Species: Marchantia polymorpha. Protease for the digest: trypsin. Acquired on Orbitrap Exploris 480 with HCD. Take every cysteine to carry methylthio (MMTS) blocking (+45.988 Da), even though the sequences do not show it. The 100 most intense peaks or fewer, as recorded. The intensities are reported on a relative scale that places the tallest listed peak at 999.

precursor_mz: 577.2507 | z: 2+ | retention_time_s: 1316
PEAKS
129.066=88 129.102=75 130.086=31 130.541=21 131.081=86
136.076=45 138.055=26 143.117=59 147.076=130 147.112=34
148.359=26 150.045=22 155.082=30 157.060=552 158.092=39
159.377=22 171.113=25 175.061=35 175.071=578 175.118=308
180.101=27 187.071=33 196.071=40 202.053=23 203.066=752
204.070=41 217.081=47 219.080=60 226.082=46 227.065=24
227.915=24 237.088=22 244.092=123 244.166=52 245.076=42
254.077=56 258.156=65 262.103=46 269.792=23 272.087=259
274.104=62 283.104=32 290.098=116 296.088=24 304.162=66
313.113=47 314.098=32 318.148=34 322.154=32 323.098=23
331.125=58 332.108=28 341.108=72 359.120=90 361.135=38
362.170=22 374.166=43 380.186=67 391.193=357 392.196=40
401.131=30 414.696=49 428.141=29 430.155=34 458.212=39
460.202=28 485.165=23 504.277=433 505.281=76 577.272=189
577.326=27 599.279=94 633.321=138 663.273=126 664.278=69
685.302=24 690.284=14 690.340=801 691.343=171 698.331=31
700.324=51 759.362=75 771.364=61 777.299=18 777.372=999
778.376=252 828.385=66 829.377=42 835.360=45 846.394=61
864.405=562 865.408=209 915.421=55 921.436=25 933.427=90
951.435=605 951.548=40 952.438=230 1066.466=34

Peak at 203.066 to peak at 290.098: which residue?
The gap amounts to 87.032; the matching residue is serine (S) at residue mass 87.032.

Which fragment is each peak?
y1 at 175.118; y2 at 304.162; y3 at 391.193; y4 at 504.277; y5 at 633.321; y6 at 690.340; y7 at 777.372; y8 at 864.405; y9 at 951.435; y10 at 1066.466; b2 at 203.066; b3 at 290.098; y1-NH3 at 158.092; y3-NH3 at 374.166; y7-H2O at 759.362; y7-H2O++ at 380.186; y8-H2O at 846.394; y9-H2O at 933.427; b3-H2O at 272.087; b4-H2O at 359.120; a2 at 175.071; a3 at 262.103; int. GE at 187.071; int. SE at 217.081; int. SGE at 274.104; int. SSGE at 361.135; b2 isotope at 204.070; y3 isotope at 392.196; y4 isotope at 505.281; y6 isotope at 691.343; y7 isotope at 778.376; y8 isotope at 865.408; y9 isotope at 952.438

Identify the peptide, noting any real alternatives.
SDSSSGEISER, confident

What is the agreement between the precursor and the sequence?
The theoretical m/z is 577.2520, which gives an error of -2.3 ppm.

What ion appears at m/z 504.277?
Ion y4 is the peak at m/z 504.277: the last 4 residues (ISER), charge 1+.

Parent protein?
Zinc-ribbon domain-containing protein (Mp_1g20340, A0AAF6AS88), residues 85 to 95; the same sequence is also encoded elsewhere (other genes: 1).